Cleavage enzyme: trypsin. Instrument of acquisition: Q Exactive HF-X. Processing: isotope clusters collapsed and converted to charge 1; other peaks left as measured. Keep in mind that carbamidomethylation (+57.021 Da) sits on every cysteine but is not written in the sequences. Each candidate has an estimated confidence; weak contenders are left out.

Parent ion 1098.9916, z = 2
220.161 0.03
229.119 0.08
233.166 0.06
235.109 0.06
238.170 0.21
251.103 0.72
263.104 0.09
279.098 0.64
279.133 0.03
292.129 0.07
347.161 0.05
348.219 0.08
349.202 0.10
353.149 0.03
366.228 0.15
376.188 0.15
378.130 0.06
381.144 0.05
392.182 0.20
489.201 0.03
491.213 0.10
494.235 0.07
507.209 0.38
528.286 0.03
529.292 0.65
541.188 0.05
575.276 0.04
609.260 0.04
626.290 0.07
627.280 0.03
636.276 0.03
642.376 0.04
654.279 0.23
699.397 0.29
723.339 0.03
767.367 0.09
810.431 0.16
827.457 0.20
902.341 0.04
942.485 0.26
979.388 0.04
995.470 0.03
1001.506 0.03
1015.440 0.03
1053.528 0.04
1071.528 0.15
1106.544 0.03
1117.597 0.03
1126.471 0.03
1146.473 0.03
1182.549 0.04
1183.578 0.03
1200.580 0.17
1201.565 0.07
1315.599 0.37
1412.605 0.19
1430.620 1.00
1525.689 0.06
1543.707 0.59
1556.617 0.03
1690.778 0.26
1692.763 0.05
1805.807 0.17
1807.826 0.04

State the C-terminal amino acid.
K (lysine).

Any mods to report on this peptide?
Yes, report a SILAC label on K18.

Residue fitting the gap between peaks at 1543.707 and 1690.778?
The gap equals 147.071 and corresponds to phenylalanine (F), which has a residue mass of 147.068.

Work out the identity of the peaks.
220.161 y2-18
229.119 int LD
235.109 int DF-28
238.170 y2
251.103 a2
263.104 int DF
279.098 b2
292.129 int YQ
348.219 y3-18
349.202 y3-17
366.228 y3
376.188 int LDF
392.182 b3
489.201 b4-18
491.213 int DFLD
507.209 b4
529.292 y4
642.376 y5
654.279 b5
699.397 y6
767.367 b6
810.431 y7-17
827.457 y7
942.485 y8
1071.528 y9
1182.549 y10-18
1200.580 y10
1315.599 y11
1412.605 y12-18
1430.620 y12
1525.689 y13-18
1543.707 y13
1690.778 y14
1805.807 y15

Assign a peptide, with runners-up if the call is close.
DYLDFLDDEEDQGIYQSK[+4.0251] (near certain, 99%)

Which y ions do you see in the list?
y2, y3, y4, y5, y6, y7, y8, y9, y10, y11, y12, y13, y14 and y15.

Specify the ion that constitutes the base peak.
m/z: 1430.620 | Ion: y12 | Description: the last 12 residues (DDEEDQGIYQSK), charge 1+